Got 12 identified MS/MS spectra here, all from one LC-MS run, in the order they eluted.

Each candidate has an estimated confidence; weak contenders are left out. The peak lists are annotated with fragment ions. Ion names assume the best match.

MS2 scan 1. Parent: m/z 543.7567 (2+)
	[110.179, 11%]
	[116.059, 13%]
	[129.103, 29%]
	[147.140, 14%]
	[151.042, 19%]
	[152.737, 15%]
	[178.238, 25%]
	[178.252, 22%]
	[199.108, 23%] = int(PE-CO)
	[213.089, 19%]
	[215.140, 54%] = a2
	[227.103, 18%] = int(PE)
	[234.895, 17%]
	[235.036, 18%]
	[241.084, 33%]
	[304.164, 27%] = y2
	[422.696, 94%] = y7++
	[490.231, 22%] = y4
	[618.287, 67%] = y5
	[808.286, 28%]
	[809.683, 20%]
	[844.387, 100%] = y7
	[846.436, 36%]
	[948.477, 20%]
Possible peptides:
1. EIPEQADER - 99%

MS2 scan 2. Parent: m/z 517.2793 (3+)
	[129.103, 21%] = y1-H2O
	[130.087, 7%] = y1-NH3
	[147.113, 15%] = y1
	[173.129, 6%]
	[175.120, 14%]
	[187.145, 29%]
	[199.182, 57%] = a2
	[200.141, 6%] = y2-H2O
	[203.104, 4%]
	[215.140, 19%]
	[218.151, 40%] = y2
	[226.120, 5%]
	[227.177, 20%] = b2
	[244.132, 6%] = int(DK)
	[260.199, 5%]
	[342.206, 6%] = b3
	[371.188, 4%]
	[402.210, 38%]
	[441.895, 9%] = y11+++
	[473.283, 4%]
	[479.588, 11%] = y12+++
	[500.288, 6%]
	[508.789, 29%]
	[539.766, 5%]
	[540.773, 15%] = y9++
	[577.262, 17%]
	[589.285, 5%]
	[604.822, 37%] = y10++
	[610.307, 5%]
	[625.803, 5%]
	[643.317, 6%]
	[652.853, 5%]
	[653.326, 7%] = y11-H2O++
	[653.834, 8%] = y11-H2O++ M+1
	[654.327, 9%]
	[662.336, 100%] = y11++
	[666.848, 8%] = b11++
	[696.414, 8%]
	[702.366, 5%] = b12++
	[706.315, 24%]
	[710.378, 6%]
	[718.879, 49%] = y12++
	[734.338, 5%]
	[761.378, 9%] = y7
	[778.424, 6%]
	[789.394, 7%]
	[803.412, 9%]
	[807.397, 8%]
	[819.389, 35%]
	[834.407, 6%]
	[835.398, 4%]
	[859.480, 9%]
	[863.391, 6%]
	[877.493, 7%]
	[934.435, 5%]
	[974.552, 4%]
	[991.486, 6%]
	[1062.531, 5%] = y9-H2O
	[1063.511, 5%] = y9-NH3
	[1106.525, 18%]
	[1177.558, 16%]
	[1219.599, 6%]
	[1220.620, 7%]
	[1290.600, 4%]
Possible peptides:
1. LLDKYRPESTEAK - 99%

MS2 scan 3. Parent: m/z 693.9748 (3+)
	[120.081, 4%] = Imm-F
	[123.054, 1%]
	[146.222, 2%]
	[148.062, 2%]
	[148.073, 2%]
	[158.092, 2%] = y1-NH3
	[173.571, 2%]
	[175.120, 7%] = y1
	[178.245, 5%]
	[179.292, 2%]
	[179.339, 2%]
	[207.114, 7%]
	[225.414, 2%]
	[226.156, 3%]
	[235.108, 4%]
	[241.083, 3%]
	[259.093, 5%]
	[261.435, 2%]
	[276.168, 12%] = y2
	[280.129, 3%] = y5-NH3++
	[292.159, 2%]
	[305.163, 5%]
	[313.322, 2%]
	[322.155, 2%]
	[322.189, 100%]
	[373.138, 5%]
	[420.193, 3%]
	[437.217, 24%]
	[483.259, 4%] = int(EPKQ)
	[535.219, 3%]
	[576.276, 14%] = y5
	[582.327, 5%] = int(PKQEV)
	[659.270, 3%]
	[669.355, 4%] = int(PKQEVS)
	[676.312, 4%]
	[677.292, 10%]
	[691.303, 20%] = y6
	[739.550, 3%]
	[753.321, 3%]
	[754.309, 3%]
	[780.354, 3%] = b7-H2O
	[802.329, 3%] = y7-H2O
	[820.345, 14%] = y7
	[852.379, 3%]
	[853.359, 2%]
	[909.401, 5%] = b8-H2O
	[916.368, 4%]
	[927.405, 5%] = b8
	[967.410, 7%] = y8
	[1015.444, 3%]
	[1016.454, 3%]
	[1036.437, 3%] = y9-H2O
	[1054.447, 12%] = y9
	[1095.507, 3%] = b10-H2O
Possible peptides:
1. EGEEPKQEVSFEDGQDTR - 85%

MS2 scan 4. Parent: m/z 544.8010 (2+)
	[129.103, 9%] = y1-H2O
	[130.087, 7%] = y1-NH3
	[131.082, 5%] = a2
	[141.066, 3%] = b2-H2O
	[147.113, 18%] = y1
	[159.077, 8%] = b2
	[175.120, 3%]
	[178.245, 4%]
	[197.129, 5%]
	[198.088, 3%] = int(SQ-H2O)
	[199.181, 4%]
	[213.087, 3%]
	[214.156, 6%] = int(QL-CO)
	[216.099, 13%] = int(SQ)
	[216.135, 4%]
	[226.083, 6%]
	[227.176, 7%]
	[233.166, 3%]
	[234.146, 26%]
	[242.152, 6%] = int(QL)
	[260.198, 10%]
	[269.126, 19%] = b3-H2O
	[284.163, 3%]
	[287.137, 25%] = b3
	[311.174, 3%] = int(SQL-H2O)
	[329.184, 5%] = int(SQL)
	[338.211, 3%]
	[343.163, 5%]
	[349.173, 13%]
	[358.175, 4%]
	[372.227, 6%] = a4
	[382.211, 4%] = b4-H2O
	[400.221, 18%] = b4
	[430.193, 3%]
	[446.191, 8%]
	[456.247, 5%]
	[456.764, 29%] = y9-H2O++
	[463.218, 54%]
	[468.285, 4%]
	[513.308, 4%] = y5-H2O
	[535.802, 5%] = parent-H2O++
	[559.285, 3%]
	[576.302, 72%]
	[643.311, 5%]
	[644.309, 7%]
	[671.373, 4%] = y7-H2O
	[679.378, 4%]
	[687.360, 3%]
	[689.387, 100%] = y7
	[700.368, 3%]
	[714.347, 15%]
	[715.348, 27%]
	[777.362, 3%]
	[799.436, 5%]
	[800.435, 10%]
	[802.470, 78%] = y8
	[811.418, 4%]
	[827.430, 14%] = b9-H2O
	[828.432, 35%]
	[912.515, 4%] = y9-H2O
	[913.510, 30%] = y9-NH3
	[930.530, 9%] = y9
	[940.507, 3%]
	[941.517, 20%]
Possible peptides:
1. ASQLASSISPK - 90%

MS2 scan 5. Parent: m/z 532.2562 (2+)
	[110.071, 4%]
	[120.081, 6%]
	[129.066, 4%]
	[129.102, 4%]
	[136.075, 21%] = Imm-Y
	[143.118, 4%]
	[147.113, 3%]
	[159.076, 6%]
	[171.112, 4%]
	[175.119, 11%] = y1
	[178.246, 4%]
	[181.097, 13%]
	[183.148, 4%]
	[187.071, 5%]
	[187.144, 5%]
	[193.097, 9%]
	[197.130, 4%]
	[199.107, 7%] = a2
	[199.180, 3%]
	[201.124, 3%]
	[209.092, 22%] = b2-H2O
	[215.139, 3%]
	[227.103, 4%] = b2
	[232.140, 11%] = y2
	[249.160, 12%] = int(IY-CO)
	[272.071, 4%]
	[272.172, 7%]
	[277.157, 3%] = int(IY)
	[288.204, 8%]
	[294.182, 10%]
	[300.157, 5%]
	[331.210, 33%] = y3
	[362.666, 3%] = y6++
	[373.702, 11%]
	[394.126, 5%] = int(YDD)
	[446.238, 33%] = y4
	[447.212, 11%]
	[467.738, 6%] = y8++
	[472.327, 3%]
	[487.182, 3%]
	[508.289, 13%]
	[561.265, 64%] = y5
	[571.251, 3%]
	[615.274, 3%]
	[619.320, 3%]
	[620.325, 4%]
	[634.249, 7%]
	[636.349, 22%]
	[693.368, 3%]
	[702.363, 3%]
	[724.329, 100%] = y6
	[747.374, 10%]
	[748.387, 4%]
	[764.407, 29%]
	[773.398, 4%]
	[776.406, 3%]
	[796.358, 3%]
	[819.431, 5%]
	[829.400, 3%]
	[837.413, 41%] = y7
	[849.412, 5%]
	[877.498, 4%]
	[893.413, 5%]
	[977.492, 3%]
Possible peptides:
1. EPIYDDVGR - 99%

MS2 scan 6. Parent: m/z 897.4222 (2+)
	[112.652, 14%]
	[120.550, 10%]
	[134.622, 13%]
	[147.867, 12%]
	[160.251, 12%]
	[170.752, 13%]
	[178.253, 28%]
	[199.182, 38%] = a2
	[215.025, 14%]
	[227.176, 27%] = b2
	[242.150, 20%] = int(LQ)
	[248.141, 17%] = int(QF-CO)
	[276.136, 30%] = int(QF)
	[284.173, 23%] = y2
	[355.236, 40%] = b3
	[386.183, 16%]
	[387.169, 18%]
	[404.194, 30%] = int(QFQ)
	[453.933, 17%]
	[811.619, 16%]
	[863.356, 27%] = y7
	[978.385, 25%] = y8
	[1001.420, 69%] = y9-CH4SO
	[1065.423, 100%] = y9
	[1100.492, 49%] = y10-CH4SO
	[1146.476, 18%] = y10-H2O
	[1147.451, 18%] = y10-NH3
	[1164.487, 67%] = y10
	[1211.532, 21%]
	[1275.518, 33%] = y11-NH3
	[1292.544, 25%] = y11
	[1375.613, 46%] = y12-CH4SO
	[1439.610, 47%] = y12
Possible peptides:
1. ILQFQVSDESEM(ox)SHK - 99%

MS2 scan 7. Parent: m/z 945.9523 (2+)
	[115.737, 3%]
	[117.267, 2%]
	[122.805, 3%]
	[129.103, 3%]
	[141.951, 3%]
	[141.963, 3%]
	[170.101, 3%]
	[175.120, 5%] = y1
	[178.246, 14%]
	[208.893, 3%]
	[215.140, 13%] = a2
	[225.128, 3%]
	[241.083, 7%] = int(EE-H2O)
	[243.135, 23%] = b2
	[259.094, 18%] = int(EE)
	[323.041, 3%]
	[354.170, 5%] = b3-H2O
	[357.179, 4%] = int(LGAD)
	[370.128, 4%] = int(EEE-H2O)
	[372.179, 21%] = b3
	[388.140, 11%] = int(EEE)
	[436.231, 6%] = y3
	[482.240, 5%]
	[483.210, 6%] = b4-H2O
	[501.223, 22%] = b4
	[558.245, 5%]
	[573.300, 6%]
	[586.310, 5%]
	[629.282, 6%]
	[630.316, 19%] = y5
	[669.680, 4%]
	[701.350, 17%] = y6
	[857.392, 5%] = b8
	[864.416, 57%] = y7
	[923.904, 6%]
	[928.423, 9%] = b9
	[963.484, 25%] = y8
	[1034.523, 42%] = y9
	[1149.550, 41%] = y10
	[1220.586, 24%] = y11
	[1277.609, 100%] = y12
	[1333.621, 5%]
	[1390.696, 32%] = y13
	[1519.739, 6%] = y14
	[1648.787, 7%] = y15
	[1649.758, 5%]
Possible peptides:
1. IEEELGADAVYAGHNFR - 99%

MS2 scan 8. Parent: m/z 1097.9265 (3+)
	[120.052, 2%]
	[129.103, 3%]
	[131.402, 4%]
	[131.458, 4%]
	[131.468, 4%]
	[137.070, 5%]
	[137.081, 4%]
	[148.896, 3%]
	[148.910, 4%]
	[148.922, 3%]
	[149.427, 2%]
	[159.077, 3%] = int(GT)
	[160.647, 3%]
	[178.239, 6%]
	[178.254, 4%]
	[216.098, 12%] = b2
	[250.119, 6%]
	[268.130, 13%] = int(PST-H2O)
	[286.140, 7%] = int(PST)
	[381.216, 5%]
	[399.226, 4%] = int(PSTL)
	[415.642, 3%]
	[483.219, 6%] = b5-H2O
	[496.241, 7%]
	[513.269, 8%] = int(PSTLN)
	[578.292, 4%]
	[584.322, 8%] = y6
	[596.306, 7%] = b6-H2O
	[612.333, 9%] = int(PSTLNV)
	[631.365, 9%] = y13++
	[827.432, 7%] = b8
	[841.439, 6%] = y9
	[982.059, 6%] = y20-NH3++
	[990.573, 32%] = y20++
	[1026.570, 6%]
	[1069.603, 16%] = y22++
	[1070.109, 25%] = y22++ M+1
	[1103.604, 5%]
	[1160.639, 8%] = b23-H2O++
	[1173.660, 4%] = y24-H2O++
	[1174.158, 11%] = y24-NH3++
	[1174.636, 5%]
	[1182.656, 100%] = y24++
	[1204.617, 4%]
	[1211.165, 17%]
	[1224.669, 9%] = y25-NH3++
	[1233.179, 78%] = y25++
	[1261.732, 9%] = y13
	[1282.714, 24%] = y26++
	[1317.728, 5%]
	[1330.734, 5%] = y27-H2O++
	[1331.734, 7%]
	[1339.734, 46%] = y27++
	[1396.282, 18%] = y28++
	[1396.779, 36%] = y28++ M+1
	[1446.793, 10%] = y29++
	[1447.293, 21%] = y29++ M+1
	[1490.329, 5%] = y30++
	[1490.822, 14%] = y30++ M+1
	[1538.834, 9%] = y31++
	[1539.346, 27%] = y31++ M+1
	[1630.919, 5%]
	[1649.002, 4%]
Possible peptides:
1. TNPSTLNVTPEGTPPRPVATPPLLSVAPGSPAR - 90%

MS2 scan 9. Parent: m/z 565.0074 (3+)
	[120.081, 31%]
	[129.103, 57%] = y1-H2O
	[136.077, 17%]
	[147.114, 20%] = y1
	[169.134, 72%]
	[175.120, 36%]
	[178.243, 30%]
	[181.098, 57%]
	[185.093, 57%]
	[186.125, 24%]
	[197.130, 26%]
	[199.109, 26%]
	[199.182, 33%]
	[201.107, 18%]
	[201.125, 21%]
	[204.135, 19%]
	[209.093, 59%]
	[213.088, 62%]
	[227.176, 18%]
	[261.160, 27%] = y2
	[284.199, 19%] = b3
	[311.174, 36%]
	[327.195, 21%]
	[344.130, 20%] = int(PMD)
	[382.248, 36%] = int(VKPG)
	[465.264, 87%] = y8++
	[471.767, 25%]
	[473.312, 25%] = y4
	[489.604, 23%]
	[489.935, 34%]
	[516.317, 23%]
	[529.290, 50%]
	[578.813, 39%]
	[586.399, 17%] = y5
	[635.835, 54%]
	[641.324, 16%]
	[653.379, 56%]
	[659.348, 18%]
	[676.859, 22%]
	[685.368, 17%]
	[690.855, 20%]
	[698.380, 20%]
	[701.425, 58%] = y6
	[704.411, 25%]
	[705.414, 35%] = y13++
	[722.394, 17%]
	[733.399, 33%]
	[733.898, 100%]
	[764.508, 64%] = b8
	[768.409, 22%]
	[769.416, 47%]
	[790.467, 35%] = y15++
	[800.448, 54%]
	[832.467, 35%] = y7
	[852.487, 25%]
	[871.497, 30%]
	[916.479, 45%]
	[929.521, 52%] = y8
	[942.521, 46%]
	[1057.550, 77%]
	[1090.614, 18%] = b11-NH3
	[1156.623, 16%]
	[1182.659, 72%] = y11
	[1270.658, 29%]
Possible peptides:
1. IGLVKPGVPMDIVLNK - 99%
Probably mixed in: EPPVNVDAAFHELVR, 3+, precursor 564.96. Ions: y1 175.120, y4 516.317, y5 653.379, y6 800.448, y8 942.521, y9 1057.550, y10 1156.623, y11 1270.658

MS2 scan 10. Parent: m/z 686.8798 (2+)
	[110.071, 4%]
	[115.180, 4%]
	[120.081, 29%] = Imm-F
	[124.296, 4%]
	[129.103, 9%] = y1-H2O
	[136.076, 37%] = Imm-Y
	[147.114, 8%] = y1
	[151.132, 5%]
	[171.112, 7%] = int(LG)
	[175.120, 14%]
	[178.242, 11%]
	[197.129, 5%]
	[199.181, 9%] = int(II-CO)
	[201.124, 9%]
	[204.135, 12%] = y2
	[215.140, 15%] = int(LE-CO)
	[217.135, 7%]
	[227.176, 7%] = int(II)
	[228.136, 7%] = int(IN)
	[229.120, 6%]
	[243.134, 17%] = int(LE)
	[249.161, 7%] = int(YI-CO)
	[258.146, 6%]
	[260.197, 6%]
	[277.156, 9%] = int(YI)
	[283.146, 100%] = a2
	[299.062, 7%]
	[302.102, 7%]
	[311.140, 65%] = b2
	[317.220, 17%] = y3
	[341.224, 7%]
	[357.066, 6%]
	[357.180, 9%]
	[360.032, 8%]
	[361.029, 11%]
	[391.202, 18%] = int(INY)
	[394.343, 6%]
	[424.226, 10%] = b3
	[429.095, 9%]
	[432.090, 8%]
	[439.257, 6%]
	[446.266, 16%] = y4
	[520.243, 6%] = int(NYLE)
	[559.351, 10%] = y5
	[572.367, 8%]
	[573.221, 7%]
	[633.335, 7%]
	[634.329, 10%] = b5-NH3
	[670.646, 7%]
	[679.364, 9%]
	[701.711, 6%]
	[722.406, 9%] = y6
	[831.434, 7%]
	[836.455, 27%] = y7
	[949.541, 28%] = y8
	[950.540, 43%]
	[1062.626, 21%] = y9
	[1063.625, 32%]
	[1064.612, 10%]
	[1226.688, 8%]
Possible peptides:
1. FYIINYLELGK - 99%

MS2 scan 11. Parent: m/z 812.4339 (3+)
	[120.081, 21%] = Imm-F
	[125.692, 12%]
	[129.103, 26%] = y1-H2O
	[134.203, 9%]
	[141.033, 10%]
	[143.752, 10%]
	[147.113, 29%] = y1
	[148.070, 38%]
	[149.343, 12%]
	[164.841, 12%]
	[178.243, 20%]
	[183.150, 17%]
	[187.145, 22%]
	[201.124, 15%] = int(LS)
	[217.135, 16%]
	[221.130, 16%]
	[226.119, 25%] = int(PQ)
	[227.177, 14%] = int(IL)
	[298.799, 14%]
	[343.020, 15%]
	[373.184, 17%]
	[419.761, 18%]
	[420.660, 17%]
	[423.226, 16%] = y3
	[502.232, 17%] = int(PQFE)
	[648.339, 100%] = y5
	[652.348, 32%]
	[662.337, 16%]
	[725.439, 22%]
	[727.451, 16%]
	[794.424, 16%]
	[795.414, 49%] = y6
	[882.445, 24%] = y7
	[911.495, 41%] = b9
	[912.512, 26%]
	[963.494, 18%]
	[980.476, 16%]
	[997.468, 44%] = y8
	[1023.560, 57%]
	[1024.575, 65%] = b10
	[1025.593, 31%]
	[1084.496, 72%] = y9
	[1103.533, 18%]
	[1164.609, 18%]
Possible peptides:
1. GEPIKPFAAILTLSDSFPQFEK - 90%

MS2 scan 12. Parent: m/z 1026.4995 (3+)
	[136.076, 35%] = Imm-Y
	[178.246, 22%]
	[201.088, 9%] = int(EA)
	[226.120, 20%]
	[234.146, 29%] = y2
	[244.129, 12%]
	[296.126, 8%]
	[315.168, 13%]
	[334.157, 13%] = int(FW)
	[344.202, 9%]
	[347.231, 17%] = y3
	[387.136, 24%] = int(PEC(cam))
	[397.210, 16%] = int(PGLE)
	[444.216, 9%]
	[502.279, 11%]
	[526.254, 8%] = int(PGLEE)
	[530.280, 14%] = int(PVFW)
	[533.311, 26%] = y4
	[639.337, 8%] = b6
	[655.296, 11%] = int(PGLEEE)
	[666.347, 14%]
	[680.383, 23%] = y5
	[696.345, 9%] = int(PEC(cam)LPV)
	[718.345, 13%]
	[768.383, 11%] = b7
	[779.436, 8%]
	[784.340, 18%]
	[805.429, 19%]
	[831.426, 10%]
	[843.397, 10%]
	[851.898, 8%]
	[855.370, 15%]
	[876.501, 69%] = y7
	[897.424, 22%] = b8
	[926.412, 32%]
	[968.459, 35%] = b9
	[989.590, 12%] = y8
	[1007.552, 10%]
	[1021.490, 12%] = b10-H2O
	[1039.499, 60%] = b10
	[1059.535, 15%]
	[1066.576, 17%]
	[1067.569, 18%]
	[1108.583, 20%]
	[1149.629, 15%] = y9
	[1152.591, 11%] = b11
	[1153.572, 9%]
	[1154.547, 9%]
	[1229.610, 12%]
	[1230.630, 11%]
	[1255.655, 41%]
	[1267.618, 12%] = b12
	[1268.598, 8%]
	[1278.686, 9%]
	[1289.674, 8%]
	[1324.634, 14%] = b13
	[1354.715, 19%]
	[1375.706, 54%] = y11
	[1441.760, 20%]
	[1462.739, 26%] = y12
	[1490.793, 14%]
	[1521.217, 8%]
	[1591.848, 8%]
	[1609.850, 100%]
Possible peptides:
1. IPGLEEEEAALDGYQSPEC(cam)LPVFWISK - 98%

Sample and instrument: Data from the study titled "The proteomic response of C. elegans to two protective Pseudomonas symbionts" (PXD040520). Derived from Caenorhabditis elegans. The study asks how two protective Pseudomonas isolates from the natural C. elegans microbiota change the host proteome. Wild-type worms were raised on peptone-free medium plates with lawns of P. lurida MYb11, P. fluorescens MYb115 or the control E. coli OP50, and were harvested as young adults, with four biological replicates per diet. About 1,500 worms per replicate were lysed with SDS/guanidinium buffer, sonicated with glass beads, reduced, alkylated and digested by SP3. Label-free DDA HCD nanoLC-MS/MS used a 2 h gradient on a 50 cm C18 column with an Orbitrap Fusion Lumos. Recorded for this sample: material: whole body; genotype: wild type; treatment: Pseudomonas lurida MYb11; time: 12 h post L4 (young adult); medium: peptone-free medium plates. Proteins were digested with trypsin. The mass spectrometer used was Orbitrap Fusion Lumos, with HCD as the fragmentation method.